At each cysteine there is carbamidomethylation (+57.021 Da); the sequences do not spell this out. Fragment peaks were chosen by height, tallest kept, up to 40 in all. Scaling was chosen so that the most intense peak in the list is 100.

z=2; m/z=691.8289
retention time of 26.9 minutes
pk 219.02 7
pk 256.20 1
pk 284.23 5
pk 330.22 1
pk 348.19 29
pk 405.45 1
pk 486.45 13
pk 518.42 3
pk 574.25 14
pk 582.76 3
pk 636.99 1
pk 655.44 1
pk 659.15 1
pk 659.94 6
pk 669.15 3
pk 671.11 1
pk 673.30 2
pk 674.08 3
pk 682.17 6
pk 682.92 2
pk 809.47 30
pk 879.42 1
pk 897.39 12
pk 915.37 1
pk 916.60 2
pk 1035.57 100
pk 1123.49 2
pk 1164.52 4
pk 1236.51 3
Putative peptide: M(ox)AEPEPPEPELK
Match probability: 99%
Next best: none found
Modified residues: oxidation on M1
Elemental formula: C60H95N13O22S
Source protein: Uncharacterized protein (BN1708_006457, A0A0G4LF08)
Taxon: Verticillium longisporum
Observed mass: 1381.643 Da
Residues the ladder does not order: M1-A2, P4-E5, P6-E8, P9-E10
Peak identities: 219.02 b2 | 330.22 b3-H2O | 348.19 b3 | 486.45 y4 | 518.42 y9^2 | 574.25 b5 | 582.76 y10^2 | 809.47 y7 | 879.42 b8-H2O | 897.39 b8 | 1035.57 y9 | 1123.49 b10 | 1164.52 y10 | 1236.51 b11

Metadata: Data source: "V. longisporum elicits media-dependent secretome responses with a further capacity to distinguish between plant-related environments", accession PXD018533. The sample derives from Verticillium longisporum. The study compares the secreted proteins (exoproteome) of the vascular plant pathogen Verticillium longisporum grown in different media, including non-plant media, pectin-rich simulated xylem medium and xylem sap extracted from Brassica napus. Pre-grown mycelium was shifted into each medium for four days, and supernatant proteins were analysed by gel-based label-free LC-MS/MS. Experimental condition: strain: Vl43; material: culture supernatant (exoproteome); medium: simulated xylem medium; time: 4 days in test medium after 4 days pre-culture. Digestion: trypsin. Fragment spectra were generated by CID and measured on LTQ Orbitrap Velos. MS2 resolution: low (0.5 m/z tolerance).